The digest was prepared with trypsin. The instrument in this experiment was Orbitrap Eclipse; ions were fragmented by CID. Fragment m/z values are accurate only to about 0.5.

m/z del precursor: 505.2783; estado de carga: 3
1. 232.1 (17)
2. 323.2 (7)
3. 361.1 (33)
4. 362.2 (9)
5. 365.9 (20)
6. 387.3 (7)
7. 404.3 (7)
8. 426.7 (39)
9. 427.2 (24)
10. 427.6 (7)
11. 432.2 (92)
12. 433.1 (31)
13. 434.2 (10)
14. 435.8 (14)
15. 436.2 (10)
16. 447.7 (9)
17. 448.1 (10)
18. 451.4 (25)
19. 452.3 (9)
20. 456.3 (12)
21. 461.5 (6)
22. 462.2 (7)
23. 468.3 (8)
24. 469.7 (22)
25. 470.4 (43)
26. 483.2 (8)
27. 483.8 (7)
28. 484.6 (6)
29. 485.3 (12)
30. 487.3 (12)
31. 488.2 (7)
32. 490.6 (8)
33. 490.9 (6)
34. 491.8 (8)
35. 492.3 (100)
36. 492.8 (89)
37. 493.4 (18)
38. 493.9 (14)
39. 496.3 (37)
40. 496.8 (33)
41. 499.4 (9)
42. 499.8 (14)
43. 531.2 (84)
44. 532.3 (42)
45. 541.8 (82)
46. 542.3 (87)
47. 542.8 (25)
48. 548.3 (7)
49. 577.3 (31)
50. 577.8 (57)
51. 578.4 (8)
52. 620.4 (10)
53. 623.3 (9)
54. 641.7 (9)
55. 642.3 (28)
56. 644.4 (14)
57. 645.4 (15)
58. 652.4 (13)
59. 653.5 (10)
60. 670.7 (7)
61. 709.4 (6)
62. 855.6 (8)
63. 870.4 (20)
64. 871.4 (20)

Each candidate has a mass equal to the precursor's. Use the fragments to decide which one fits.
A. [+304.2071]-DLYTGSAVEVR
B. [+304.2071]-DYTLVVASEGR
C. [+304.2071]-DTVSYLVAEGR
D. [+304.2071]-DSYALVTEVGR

It's C: [+304.2071]-DTVSYLVAEGR. For the b and y ions, the match counts are 2 for A, 4 for B, 11 for C and 4 for D.

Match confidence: 99%
Annotated peaks: 232.1 = y2; 361.1 = y3; 432.2 = y4; 531.2 = y5; 644.4 = y6; 404.3 = y7++; 447.7 = y8++; 548.3 = y10++; 620.4 = b3; 870.4 = b5; 435.8 = b5++; 492.3 = b6++; 542.3 = b7++; 577.8 = b8++; 642.3 = b9++; 426.7 = b5-H2O++; 483.2 = b6-H2O++; 499.4 = precursor-H2O+++; 362.2 = y3 13C; 433.1 = y4 13C